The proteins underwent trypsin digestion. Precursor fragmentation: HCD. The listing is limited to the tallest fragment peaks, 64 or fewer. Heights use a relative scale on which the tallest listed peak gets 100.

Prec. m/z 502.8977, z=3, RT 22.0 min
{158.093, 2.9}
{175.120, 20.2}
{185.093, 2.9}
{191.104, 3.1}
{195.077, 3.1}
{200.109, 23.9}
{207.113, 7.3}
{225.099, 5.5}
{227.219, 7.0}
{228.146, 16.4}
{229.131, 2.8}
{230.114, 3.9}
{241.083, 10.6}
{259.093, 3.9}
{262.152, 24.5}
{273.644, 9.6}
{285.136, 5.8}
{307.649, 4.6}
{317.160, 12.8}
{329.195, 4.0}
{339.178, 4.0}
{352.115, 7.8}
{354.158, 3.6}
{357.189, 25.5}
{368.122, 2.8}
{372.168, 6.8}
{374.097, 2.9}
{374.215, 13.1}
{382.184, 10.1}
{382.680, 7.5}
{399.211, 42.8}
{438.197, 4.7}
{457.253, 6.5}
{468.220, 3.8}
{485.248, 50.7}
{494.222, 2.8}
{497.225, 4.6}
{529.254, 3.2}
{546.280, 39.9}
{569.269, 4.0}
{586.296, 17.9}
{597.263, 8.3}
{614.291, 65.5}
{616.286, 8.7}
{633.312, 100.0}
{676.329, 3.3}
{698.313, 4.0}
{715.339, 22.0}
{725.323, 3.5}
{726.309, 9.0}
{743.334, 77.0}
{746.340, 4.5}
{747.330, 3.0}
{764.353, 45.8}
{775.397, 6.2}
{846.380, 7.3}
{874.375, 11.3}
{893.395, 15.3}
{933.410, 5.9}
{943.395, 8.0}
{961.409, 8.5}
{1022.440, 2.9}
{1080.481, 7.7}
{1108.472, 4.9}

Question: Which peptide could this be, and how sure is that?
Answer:
#1 RAEQEEMSFHSR (99%)

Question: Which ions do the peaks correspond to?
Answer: y_5 633.312 | b_6 743.334 | b_5 614.291 | b_4 485.248 | y_6 764.353 | y_3 399.211 | y_4 546.280 | b_3 357.189 | y_2 262.152 | y_3²⁺ 200.109 | a_6 715.339 | y_1 175.120 | a_5 586.296 | b_2 228.146 | y_7 893.395 | y_5²⁺ 317.160 | b_7 874.375 | internal-EE-H2O 241.083 | y_3-NH3 382.184 | y_4²⁺ 273.644 | b_6-NH3 726.309 | y_5-NH3 616.286 | b_8 961.409 | b_5-NH3 597.263 | b_8-H2O 943.395 | a_9 1080.481 | y_6²⁺ 382.680 | a_7 846.380 | b_6²⁺ 372.168 | a_4 457.253 | a_8 933.410 | internal-FH 285.136 | internal-HS 225.099 | b_9 1108.472 | y_7-H2O²⁺ 438.197 | b_5²⁺ 307.649 | parent-NH3³⁺ 497.225 | y_6-H2O 746.340 | b_3-H2O 339.178 | a_3 329.195 | internal-EE 259.093 | b_4-NH3 468.220 | b_6-H2O 725.323 | y_4-NH3 529.254 | y_3-H2O²⁺ 191.104 | y_6-NH3 747.330 | y_1-NH3 158.093 | y_8 1022.440

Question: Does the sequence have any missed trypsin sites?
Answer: The missed-cleavage count is 1, with no cut after R1.